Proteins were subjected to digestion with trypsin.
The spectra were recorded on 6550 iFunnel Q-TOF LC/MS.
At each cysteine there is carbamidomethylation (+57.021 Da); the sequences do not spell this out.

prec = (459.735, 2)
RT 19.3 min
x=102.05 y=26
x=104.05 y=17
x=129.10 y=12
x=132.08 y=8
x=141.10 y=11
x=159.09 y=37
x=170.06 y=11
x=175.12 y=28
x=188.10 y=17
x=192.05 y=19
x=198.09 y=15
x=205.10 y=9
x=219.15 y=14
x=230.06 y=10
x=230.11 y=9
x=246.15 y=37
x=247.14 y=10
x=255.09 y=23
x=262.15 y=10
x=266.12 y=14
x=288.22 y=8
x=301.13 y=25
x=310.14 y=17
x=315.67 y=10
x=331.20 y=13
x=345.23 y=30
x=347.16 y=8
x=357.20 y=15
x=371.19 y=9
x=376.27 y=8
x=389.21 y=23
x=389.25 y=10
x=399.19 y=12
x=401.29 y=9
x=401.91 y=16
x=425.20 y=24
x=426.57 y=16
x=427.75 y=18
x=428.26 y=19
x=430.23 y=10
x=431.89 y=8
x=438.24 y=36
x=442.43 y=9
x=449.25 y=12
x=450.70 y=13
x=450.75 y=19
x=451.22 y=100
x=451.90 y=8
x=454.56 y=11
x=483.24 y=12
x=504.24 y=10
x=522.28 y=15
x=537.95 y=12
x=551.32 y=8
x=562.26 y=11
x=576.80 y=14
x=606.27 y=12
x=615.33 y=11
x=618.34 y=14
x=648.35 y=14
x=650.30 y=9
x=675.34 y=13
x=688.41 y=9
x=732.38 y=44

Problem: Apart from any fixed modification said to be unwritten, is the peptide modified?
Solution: No reportable modification.

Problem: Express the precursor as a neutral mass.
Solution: That works out to 917.455 Da: (m/z − 1.00728) × 2.

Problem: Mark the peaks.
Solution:
175.12	y1+
246.15	y2+
345.23	y3+
618.34	y5+
732.38	y6+
301.13	b2+
451.22	parent-NH3++
159.09	imm(W)

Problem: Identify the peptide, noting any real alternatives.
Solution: WNCLVAR
Conf.: 0.95

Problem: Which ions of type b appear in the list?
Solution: b2.